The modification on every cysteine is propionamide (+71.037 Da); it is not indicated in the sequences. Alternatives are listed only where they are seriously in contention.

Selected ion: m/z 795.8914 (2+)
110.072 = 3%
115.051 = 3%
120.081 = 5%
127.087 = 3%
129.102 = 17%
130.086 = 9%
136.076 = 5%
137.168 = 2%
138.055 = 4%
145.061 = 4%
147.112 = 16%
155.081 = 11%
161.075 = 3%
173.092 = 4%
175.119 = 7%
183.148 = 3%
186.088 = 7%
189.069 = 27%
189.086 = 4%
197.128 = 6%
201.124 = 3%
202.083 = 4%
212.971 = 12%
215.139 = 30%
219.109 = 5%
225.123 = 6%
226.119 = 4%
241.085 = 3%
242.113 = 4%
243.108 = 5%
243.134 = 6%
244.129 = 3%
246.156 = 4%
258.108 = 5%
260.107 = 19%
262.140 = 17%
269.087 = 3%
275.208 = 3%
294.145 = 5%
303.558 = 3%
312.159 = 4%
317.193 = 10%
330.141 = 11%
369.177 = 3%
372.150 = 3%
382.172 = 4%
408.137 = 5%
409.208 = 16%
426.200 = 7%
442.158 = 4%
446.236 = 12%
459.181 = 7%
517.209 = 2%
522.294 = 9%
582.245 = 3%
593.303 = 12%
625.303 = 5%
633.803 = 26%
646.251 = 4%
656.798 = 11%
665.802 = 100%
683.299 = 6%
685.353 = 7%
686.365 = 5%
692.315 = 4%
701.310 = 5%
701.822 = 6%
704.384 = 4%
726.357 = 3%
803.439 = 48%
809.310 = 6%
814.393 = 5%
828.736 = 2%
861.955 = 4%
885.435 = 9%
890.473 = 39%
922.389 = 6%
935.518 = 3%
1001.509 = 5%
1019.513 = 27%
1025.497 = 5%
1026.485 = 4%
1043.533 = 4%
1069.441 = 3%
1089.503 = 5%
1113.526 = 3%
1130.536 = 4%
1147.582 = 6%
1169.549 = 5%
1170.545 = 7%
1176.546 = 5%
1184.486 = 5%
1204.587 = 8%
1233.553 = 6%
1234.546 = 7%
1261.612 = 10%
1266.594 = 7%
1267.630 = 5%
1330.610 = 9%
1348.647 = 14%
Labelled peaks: y7 803.439; y8 890.473; a2 215.139; y9 1019.513; y13 1348.647; y5 593.303; y4 446.236; int SGGQ 330.141; y3 317.193; y12 1261.612; y11 1204.587; y1 175.119; b5-H2O 426.200; b2 243.134; y10 1147.582; b2-H2O 225.123; b7-H2O 683.299; imm F 120.081; y9-H2O 1001.509; b7 701.310; int GGQ 243.108; y2 246.156; y10-NH3 1130.536; b3-H2O 312.159; int SGG 202.083; b4-H2O 369.177; int GGQE 372.150
Match: EISGGQESPLFEAAR 99%
Chemical formula: C68H107N19O25; Calculated monoisotopic mass: 1589.7686 Da; Precursor mass error: -0.2 ppm; Intensity explained: 35%; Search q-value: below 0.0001; From protein: Huntingtin (HTT, E1B8E7); Residues: 2145-2159; Species: Bos taurus; Neutral mass: 1589.768 Da
Likely interfering peptide: MGAPGSGM(+15.99)AEYLFDK (2+), giving y1 147.112; b2 189.069; b3 260.107; y2 262.140; y3 409.208; y4 522.294; y5 685.353; y6 814.393; y7 885.435

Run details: The sample comes from Bos taurus. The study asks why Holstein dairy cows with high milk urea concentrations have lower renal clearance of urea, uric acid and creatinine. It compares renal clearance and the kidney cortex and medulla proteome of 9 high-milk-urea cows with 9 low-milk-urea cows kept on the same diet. The sample: strain: German Holstein; material: kidney cortex and medulla; medium: total mixed ration, 15% crude protein. The enzyme used for digestion was trypsin. The mass spectrometer used for acquisition was Q Exactive HF.